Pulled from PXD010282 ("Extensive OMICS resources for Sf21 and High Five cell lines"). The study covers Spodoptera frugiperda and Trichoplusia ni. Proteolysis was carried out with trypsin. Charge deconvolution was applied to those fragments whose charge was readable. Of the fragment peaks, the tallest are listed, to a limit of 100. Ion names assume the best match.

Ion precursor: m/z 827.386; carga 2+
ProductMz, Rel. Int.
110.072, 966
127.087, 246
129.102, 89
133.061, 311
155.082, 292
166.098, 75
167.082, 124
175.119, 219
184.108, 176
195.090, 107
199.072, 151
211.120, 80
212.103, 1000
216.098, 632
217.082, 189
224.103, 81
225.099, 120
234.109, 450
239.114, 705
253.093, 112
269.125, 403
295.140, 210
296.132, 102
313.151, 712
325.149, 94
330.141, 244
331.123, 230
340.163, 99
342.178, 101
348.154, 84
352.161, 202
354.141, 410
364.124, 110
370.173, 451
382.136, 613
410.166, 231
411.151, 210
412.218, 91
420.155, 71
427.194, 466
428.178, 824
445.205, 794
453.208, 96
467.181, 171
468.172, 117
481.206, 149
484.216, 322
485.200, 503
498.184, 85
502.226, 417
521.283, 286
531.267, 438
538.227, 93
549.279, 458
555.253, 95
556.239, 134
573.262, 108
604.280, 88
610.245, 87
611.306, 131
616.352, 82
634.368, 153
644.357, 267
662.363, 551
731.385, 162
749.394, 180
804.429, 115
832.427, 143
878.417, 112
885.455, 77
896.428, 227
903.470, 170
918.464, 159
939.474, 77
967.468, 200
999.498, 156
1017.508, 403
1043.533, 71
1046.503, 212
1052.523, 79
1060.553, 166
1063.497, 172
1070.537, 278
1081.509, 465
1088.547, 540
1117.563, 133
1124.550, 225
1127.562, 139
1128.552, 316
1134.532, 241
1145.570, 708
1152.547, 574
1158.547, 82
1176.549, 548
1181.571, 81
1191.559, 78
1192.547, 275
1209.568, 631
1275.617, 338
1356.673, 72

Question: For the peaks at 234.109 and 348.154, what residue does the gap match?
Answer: Measured gap 114.045 versus residue mass 114.043: a match to asparagine (N).

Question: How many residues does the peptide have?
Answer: Length: 17 residues.

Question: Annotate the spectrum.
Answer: 133.061: y1, 234.109: y2, 348.154: y3, 445.205: y4, 502.226: y5, 573.262: y6, 239.114: b2, 296.132: b3, 549.279: b6, 662.363: b7, 749.394: b8, 896.428: b9, 967.468: b10, 1081.509: b11, 1152.547: b12, 1209.568: b13, 216.098: y2-18, 217.082: y2-17, 330.141: y3-18, 331.123: y3-17, 427.194: y4-18, 428.178: y4-17, 484.216: y5-18, 485.200: y5-17, 555.253: y6-18, 556.239: y6-17, 531.267: b6-18, 644.357: b7-18, 731.385: b8-18, 832.427: b9-64, 878.417: b9-18, 903.470: b10-64, 1017.508: b11-64, 1063.497: b11-18, 1088.547: b12-64, 1134.532: b12-18, 1145.570: b13-64, 1191.559: b13-18, 1192.547: b13-17, 1356.673: b15-64, 211.120: a2, 521.283: a6, 634.368: a7, 939.474: a10, 1124.550: a12, 1181.571: a13, 127.087: internal GP-28, 155.082: internal GP, 184.108: internal PN-28, 212.103: internal PN, 269.125: internal GPN, 295.140: internal PNT-18, 313.151: internal PNT, 340.163: internal NAGP, 370.173: internal GPNT, 420.155: internal SM[+15.9949]AN, 110.072: H immonium

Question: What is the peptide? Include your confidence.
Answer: HTGPGVLSM[+15.9949]ANAGPNTN [99%]

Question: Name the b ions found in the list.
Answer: b2, b3, b6, b7, b8, b9, b10, b11, b12 and b13.

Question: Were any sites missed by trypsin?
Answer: Zero missed sites.

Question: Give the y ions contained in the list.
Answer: y1, y2, y3, y4, y5 and y6.

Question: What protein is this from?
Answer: Peptidyl-prolyl cis-trans isomerase (LOC118268330, A0A2H1V328, Spodoptera frugiperda), residues 92 to 108 (shared; other genes: 1).